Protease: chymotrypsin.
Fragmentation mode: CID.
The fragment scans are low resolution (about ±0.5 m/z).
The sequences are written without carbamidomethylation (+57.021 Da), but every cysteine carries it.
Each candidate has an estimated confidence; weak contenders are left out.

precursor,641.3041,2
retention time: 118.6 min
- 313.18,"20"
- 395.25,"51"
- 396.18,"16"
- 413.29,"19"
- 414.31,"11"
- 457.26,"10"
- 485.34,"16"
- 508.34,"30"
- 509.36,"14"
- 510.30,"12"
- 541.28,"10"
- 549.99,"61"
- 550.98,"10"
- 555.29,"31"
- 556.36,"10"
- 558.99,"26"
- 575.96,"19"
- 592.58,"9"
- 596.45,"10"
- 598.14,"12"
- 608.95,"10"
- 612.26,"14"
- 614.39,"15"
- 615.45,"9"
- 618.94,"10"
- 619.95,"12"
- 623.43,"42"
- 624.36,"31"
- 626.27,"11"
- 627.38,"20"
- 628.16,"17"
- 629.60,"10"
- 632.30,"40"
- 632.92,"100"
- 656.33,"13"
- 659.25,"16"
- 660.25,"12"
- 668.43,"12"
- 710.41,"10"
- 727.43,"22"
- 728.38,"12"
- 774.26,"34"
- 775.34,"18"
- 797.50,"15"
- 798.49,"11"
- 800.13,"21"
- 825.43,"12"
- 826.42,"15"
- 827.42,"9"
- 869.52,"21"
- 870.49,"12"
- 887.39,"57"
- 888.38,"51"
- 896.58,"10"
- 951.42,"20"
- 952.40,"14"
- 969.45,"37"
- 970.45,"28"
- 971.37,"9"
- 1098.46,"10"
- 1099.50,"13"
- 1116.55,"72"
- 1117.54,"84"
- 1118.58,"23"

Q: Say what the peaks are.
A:
313.18 → y2 +FF
457.26 → y4 +GS
659.25 → y6 +SD
774.26 → y7 +D
887.39 → y8 +L
395.25 → b4
508.34 → b5 +L
623.43 → b6 +D
710.41 → b7 +S
825.43 → b8 +D
969.45 → b10 +GS
1116.55 → b11 +F
951.42 → b10-H2O
1098.46 → b11-H2O
632.30 → parent-H2O^2
396.18 → b4+i
775.34 → y7+i
952.40 → b10-H2O+i
970.45 → b10+i

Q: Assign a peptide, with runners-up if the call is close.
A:
#1 TPPVLDSDGSFF | 0.99

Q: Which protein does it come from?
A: Immunoglobulin gamma-1 heavy chain (P0DOX5), residues 396 to 407 (shared; other genes: 2).

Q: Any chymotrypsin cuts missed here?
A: After L5 and F11; 2 in total.

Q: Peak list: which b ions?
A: b4, b5, b6, b7, b8, b10 and b11.

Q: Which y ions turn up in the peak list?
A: y2, y4, y6, y7 and y8.